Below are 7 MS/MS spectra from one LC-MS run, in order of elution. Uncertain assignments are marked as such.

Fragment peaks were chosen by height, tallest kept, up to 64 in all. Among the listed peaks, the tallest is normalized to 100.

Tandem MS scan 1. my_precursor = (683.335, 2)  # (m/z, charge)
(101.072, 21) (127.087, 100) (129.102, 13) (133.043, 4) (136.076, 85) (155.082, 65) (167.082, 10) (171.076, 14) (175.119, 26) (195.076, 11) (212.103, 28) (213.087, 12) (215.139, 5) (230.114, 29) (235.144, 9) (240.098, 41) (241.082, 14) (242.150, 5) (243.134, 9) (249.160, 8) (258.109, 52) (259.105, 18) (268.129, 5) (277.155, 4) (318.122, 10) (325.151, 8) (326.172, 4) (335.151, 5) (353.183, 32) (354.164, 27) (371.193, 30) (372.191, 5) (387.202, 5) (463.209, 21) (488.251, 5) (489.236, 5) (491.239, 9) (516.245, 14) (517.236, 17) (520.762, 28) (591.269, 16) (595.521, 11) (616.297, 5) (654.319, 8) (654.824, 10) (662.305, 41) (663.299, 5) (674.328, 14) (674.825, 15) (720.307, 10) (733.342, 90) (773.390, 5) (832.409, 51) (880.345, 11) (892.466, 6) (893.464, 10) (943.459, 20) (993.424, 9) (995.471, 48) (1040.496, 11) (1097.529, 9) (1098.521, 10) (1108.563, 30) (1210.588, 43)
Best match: QELYVAAQGAC(cam)R
Reliability: near certain
Also possible: none in contention
Molecular formula: C57H92N18O19S; Share of listed intensity explained: 59%; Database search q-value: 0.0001; Species: Mus musculus; Order taken from the database: Q1-E2, G9-A10
Marked peaks:
mz,ion
101.072,a1
133.043,imm C(cam)
136.076,imm Y
175.119,y1
215.139,EL-CO internal
230.114,a2
240.098,b2-H2O
241.082,b2-NH3
242.150,VAA internal
243.134,EL internal
249.160,LY-CO internal
258.109,b2
277.155,LY internal
318.122,y2-NH3
335.151,y2
353.183,b3-H2O
354.164,b3-NH3
371.193,b3
463.209,y4
516.245,b4-H2O
591.269,y5
616.297,b5-NH3
662.305,y6
674.328,parent-H2O++
674.825,parent-NH3++
733.342,y7
832.409,y8
943.459,b9-NH3
995.471,y9
1108.563,y10

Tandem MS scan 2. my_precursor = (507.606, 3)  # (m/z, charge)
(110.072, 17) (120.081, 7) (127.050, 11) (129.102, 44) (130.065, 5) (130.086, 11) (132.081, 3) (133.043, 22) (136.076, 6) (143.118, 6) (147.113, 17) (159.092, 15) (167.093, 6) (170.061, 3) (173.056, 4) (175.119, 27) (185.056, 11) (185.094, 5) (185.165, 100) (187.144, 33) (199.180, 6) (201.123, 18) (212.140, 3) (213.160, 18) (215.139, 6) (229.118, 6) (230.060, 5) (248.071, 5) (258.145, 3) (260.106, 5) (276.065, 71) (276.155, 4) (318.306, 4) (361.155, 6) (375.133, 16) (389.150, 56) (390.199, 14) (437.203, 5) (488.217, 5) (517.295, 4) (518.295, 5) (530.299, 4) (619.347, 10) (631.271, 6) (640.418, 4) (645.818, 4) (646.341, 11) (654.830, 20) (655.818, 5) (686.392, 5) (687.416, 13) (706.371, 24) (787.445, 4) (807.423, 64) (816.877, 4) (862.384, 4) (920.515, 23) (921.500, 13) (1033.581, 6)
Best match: LVC(cam)DLITSTKNEK
Reliability: near certain
Also possible: none in contention
Molecular formula: C64H113N17O23S; Share of listed intensity explained: 73%; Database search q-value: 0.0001; Species: Mus musculus; Order taken from the database: L1-V2, C3-D4
Marked peaks:
mz,ion
129.102,y1-H2O
130.065,y2-NH3++
130.086,y1-NH3
133.043,imm C(cam)
147.113,y1
185.165,a2
187.144,IT-CO internal
201.123,DL-CO internal
213.160,b2
215.139,IT internal
229.118,DL internal
248.071,C(cam)D-CO internal
258.145,y2-H2O
260.106,VC(cam) internal
276.065,C(cam)D internal
276.155,y2
375.133,VC(cam)D internal
389.150,C(cam)DL internal
390.199,y3
488.217,b4
517.295,y9++
518.295,y4
619.347,y5
645.818,y11-H2O++
654.830,y11++
706.371,y6
807.423,y7
920.515,y8
1033.581,y9

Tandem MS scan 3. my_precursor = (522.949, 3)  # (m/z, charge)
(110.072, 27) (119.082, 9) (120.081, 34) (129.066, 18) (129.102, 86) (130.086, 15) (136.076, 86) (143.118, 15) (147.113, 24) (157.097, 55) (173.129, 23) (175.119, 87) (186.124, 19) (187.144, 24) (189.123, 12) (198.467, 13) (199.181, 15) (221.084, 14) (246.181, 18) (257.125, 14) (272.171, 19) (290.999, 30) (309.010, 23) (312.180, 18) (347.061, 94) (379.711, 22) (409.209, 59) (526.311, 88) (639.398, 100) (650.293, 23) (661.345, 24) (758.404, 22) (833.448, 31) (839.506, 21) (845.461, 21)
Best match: VGAQEGDASILTIHR
Reliability: very likely
Also possible: none in contention
Molecular formula: C66H111N21O23; Share of listed intensity explained: 45%; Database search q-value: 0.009; Species: Mus musculus; Order taken from the database: V1-G2, A3-A8, S9-I10, T12-I13
Marked peaks:
mz,ion
110.072,imm H
129.066,GA internal
129.102,a2
157.097,b2
175.119,y1
257.125,GAQ internal
312.180,y2
526.311,y4
639.398,y5
661.345,y12-H2O++
839.506,y7

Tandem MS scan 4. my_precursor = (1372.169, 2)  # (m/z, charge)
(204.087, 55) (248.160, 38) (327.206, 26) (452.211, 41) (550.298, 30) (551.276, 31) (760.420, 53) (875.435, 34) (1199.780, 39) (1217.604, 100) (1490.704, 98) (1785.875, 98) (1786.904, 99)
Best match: QGTLSVDGEAPVVGESPSGTDGLNLDTK
Reliability: toss-up
Also possible: none in contention
Marked peaks:
mz,ion
248.160,y2
760.420,y7
875.435,y8
1217.604,y12
1490.704,y15
1785.875,y18

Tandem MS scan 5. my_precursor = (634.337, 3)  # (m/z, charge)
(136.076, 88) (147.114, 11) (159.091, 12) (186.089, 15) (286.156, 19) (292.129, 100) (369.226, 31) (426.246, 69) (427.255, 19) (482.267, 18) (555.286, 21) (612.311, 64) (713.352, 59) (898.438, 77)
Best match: YQVWLTVLGQTGEGPPR
Reliability: very likely
Also possible: none in contention
Molecular formula: C87H133N23O25; Share of listed intensity explained: 92%; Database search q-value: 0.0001; Species: Mus musculus; Order taken from the database: Y1-Q2, V3-L8, G9-Q10, P15-R17
Marked peaks:
mz,ion
136.076,imm Y
159.091,imm W
186.089,GQ internal
286.156,VW internal
292.129,b2
369.226,y3
426.246,y4
555.286,y5
612.311,y6
713.352,y7
898.438,y9

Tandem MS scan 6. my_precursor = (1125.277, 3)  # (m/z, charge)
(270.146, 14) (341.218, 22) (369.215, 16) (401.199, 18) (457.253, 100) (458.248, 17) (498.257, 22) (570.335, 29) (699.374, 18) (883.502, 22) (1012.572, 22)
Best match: EVATPATVVPTGLEQLVSPVM(ox)NLQAIELPGQR
Reliability: toss-up
Also possible: none in contention
Marked peaks:
mz,ion
270.146,ATP internal
341.218,QLV internal
369.215,VATP internal
401.199,b4
457.253,y4
498.257,b5
570.335,y5
699.374,y6
883.502,y8

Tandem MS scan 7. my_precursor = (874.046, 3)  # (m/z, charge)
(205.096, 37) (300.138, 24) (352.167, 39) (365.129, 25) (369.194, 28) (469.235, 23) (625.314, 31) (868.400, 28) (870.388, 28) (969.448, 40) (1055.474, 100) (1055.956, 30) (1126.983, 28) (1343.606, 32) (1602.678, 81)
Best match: FGFC(cam)PMAAHEEIC(cam)TTNEGVMYR
Reliability: very likely
Also possible: none in contention
Molecular formula: C112H166N30O35S4; Share of listed intensity explained: 44%; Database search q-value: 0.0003; Species: Mus musculus; Order taken from the database: F1-G2, C4-E11, I12-T14, N16-E17, G18-R22
Marked peaks:
mz,ion
205.096,b2
300.138,PMA internal
352.167,b3
365.129,GFC(cam) internal
625.314,y5
868.400,y7
969.448,y8
1343.606,y11

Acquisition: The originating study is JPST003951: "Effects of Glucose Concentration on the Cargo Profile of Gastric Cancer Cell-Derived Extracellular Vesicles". Taxonomy: Mus musculus. The study asks how glucose availability shapes the cargo of extracellular vesicles released by gastric cancer cells. GAN-KP mouse gastric cancer cells were cultured in normal glucose, high glucose or long-term high glucose (a model of chronic diabetes), and EVs from the conditioned media were profiled by proteomics and transcriptomics. Peptides were generated by digestion with trypsin. Analysis was carried out on Q Exactive.